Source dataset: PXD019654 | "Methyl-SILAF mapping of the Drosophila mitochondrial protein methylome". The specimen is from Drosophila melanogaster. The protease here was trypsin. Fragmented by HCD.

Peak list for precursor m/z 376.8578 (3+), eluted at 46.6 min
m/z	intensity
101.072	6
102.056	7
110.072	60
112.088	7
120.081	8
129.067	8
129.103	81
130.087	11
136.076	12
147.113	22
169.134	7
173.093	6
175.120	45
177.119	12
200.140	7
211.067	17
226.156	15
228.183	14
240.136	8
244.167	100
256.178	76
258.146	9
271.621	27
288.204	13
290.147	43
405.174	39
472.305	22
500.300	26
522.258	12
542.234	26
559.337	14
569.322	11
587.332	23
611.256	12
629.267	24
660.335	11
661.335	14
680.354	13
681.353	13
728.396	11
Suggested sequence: RVPFSHDDR
Posterior probability: 99%
Molecular formula: C48H73N17O15
Bonds covered: 7 of 8
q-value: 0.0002
Protein match: Arginine kinase 1 (Argk1, P48610)
Residues: 256-264
Observed mass: 1127.552 Da
Stretches of unproven order: R1-V2
Annotated peaks:
110.07: Imm-H
112.09: Imm-R-NH3
120.08: Imm-F
175.12: y(1)
177.12: b(3) 2+
228.18: a(2)
256.18: b(2)
271.62: y(4) 2+
290.15: y(2)
405.17: y(3)
472.31: a(4)
500.30: b(4)
542.23: y(4)
559.34: a(5)
569.32: b(5)-H2O
587.33: b(5)
611.26: y(5)-H2O
629.27: y(5)